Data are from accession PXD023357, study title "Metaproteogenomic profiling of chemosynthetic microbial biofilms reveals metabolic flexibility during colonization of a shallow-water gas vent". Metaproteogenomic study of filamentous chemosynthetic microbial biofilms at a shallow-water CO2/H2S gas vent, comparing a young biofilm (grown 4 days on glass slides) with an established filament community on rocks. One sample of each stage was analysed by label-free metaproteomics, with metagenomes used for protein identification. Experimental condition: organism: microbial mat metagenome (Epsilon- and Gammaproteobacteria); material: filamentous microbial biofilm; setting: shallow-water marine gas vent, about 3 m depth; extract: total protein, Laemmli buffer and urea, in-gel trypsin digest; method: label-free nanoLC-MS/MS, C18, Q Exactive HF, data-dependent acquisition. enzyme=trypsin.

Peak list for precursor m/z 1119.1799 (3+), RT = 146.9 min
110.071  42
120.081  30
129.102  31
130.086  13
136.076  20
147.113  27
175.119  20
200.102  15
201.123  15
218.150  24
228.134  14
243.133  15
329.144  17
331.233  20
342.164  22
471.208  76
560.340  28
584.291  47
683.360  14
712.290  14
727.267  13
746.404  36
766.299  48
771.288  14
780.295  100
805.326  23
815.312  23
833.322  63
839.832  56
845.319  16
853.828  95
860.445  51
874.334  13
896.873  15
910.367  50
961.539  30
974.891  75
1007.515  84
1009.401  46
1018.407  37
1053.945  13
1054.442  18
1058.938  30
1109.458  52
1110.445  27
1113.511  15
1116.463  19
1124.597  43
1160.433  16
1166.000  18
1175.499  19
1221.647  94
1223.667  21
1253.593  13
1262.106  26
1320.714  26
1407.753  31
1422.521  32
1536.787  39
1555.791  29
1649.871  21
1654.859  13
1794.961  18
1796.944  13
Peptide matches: {"MGNEYTHPDDFDHFIESVTLFNGETQLAK": "99%"}
Modified residues: none | Molecular formula: C149H215N37O50S | Precursor error: +1.2 ppm | Intensity explained: 70% | Cleavages seen: 16 of 28 | Order taken from the database: M1-H7, P8-D10, F11-D12, T19-L20, G23-E24, T25-Q26
Fragment annotation: 110.071 = imm H; 120.081 = imm F; 129.102 = y1-H2O; 130.086 = y1-NH3; 136.076 = imm Y; 147.113 = y1; 201.123 = y2-NH3; 218.150 = y2; 243.133 = IE internal; 331.233 = y3; 560.340 = y5; 727.267 = PDDFDH internal; 746.404 = y7; 771.288 = b13-H2O(2+); 780.295 = b13(2+); 805.326 = a7; 815.312 = b7-H2O; 833.322 = b7; 845.319 = b14-NH3(2+); 853.828 = b14(2+); 860.445 = y8; 910.367 = b15(2+); 974.891 = b16(2+); 1007.515 = y9; 1009.401 = b17-H2O(2+); 1018.407 = b17(2+); 1058.938 = b18-H2O(2+); 1109.458 = b19-H2O(2+); 1113.511 = precursor-NH3(3+); 1160.433 = b10; 1166.000 = b20-H2O(2+); 1221.647 = y11; 1253.593 = y22-NH3(2+); 1262.106 = y22(2+); 1320.714 = y12; 1407.753 = y13; 1422.521 = b12; 1536.787 = y14; 1649.871 = y15; 1796.944 = y16